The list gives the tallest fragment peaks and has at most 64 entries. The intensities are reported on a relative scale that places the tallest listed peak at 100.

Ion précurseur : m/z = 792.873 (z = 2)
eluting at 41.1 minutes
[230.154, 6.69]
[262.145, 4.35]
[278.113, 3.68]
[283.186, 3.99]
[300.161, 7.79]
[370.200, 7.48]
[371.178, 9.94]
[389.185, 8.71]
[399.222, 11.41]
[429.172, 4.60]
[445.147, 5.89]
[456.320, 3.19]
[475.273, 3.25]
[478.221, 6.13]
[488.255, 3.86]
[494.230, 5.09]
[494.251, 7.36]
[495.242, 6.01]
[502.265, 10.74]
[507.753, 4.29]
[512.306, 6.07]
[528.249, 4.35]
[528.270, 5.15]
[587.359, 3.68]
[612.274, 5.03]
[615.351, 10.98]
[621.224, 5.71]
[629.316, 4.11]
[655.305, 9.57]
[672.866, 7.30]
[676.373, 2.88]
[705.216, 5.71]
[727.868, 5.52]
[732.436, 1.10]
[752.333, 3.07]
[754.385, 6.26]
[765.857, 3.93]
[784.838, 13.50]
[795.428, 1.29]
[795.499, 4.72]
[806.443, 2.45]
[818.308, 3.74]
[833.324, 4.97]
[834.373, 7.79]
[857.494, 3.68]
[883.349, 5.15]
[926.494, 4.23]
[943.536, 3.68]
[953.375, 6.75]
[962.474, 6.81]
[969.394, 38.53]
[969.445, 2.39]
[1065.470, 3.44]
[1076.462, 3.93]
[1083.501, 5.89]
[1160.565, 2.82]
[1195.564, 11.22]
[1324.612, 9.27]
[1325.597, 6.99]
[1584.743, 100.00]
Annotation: 969.39 = y8+, 1195.56 = y10+ +LL, 1324.61 = y11+ +E, 389.19 = b3+ +MKE, 502.27 = b4+ +L, 615.35 = b5+ +L, 962.47 = b8+ +SME, 230.15 = y2-H2O+, 1065.47 = y9-NH3+, 371.18 = b3-H2O+, 587.36 = a5+
Best candidate: MKELLSMEEMNTK with an M+1 precursor
Estimated confidence: leaning, 65%
Next best: MKELLSMEEMN[Deamidated]TK [doubtful, 15%]

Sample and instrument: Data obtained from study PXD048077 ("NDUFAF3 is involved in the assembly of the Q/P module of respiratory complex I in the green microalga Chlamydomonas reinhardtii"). Species: Chlamydomonas reinhardtii. Experimental condition: material: purified mitochondria; extract: immunoprecipitation eluate. Digestion enzyme: trypsin. Acquisition instrument: Q Exactive.